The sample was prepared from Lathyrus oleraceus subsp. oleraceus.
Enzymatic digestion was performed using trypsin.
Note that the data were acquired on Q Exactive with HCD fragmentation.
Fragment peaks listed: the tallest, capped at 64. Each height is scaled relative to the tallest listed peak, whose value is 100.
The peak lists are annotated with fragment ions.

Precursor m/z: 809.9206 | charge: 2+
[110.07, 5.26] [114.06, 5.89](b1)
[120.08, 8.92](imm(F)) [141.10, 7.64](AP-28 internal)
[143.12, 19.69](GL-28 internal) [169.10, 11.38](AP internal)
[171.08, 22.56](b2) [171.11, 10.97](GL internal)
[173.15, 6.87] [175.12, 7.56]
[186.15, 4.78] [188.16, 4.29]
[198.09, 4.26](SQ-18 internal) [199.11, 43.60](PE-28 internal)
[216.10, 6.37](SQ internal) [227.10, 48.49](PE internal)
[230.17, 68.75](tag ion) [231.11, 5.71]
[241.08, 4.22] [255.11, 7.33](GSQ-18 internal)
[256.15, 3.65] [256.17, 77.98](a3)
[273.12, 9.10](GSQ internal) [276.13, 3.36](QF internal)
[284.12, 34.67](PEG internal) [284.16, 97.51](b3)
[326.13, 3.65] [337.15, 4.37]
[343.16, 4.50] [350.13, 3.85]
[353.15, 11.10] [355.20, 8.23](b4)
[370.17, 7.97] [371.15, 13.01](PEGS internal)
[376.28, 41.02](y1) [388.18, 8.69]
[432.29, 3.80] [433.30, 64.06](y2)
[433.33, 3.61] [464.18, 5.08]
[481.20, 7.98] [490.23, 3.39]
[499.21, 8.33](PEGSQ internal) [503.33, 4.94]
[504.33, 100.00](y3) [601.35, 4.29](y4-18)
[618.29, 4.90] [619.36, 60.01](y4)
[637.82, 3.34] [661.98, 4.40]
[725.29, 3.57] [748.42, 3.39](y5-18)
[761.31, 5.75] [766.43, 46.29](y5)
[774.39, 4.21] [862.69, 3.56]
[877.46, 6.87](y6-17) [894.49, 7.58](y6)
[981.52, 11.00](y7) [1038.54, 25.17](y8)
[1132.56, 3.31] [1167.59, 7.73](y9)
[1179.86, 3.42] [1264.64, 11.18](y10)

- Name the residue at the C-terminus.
  Lysine, written K.

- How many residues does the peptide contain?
  14 residues long.

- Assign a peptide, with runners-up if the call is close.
  [Acetyl]-AGLAPEGSQFDAGK[TMT6plex]
Match confidence: 0.99

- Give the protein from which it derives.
  RNA helicase (KIW84_040599, Q8H1A4, Pisum sativum), residues 2 to 15.

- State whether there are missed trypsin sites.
  The peptide contains none.

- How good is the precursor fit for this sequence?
  m/z (calc) = 809.9173; error = +4.0 ppm.